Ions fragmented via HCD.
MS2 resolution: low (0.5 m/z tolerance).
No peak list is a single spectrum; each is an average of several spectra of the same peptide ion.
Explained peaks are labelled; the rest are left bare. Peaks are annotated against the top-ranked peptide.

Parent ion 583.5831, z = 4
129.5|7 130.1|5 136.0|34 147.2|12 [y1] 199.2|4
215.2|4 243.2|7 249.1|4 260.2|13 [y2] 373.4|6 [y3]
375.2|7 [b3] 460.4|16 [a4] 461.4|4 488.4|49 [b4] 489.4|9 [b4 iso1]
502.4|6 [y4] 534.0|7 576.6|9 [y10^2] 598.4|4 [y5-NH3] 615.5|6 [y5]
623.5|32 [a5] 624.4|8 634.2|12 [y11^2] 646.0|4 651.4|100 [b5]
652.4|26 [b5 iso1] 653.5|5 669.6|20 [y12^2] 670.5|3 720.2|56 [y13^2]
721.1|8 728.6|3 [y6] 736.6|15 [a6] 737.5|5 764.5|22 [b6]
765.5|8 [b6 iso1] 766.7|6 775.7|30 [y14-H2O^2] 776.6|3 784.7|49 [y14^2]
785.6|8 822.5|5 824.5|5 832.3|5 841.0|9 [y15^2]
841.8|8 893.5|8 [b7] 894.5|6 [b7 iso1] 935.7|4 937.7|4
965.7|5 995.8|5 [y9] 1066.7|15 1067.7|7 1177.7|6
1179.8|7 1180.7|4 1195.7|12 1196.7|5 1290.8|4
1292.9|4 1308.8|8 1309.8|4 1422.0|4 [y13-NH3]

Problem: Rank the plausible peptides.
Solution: RSMLYIETADRPGLLLEIIK
ID confidence: 0.99

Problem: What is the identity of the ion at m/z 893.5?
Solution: m/z 893.5 is b7: the first 7 residues (RSMLYIE), charge 1+.

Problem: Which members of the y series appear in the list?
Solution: y1, y2, y3, y4, y5, y6, y9, y10, y11, y12, y13, y14 and y15.

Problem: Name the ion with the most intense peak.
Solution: The annotation at m/z 651.4 is b5, which stands for the first 5 residues (RSMLY), charge 1+.